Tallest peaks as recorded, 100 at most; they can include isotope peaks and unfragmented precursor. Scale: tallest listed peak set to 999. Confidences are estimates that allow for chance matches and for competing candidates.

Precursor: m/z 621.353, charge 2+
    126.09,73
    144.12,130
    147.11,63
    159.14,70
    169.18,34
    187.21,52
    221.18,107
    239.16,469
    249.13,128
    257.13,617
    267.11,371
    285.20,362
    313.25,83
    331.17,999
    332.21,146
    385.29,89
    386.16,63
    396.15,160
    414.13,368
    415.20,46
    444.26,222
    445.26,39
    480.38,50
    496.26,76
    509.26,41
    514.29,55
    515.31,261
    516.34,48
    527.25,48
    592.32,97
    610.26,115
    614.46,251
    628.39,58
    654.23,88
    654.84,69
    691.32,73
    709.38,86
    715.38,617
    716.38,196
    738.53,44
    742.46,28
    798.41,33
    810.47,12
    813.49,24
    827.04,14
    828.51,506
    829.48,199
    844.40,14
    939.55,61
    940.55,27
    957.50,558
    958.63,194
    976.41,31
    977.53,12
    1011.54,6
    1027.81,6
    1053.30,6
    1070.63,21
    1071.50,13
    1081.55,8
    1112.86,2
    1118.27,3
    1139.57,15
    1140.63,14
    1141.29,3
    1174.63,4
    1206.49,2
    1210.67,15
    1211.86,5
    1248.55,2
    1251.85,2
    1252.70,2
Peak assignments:
y_1 147.11
y_3 331.17
y_4 444.26
y_5 515.31
y_6 614.46
y_7 715.38
y_8 828.51
y_9 957.50
y_10 1070.63
b_2 285.20
b_3 414.13
b_4 527.25
b_5 628.39
b_7 798.41
y_3-H2O 313.25
y_5-H2O++ 249.13
y_8-H2O 810.47
y_9-H2O 939.55
b_2-H2O 267.11
b_3-H2O 396.15
b_4-H2O 509.26
b_5-H2O 610.26
b_6-H2O 709.38
a_1 144.12
a_2 257.13
b_3 iso1 415.20
y_4 iso1 445.26
y_5 iso1 516.34
y_7 iso1 716.38
y_8 iso1 829.48
y_9 iso1 958.63
y_10 iso1 1071.50
Possible sequences:
1. (ac)-ELELTVALPSK | 65%
2. something unlisted | 35%
Observed mass: 1240.691 Da

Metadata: Material from Danio rerio was analysed. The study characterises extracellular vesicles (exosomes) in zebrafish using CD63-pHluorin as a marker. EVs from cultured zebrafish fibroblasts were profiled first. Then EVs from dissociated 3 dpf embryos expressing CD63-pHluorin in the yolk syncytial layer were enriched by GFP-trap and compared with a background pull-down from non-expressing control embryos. Sample details: material: extracellular vesicles. Enzyme used for proteolysis: trypsin. The instrument was LTQ Orbitrap, and the fragmentation method was HCD. MS2 resolution: low (0.5 m/z tolerance).